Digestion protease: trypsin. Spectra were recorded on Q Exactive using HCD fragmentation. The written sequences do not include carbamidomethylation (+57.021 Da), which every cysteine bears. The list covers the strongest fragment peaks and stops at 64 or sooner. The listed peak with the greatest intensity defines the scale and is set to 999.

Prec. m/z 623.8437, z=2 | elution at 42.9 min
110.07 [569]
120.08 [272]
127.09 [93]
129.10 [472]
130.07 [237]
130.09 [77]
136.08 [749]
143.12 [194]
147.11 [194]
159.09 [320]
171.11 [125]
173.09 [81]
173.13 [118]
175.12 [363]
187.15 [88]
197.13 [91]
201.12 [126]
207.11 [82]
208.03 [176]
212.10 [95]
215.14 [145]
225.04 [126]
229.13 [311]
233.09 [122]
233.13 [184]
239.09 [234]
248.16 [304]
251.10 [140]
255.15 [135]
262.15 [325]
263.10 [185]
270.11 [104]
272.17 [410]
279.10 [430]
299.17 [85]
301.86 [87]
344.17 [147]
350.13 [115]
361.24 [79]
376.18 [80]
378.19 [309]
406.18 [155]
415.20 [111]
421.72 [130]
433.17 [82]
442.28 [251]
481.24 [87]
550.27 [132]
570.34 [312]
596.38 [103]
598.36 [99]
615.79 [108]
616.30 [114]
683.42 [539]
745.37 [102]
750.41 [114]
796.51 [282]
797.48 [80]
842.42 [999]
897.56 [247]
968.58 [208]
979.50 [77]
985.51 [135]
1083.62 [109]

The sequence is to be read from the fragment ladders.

At charge 2+, a precursor m/z of 623.8437 gives a neutral mass of 1245.673 Da.

y-ion ladder, read starting at the C-terminus, from H2O plus a proton (19.018):
y1 175.12: +156.10 = R
y2 272.17: +97.05 = P
y4 442.28: +170.11 = tentatively A + V, or G + L/I, order unknown
y5 570.34: +128.06 = Q
y6 683.42: +113.08 = L/I
y7 796.51: +113.09 = L/I
y8 897.56: +101.05 = T
y9 968.58: +71.02 = A
y10 1083.62: +115.04 = D
From the last y ion to the whole peptide (MH+): 163.06 = Y

Here is the b series, read from the N-terminus and starting from a proton (1.007):
b2 279.10: +278.09 = tentatively D + Y, or F + M, or M + M(+15.99), order unknown
b3 350.13: +71.03 = A

What the steps support is YDATLLQ{170.11}PR; they leave the rest open. L stands for leucine or isoleucine, which have the same mass.

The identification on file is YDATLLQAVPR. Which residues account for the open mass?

The gap of 170.11 is AV, calculated 170.106.
Total: 1245.672 Da calculated, 1245.673 Da from the precursor.

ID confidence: confident
Fragment ions: 175.12 = y1; 272.17 = y2; 442.28 = y4; 570.34 = y5; 683.42 = y6; 796.51 = y7; 897.56 = y8; 968.58 = y9; 1083.62 = y10; 279.10 = b2; 350.13 = b3; 255.15 = y2-NH3; 433.17 = b4-H2O; 251.10 = a2; 299.17 = internal-QAV; 136.08 = Y immonium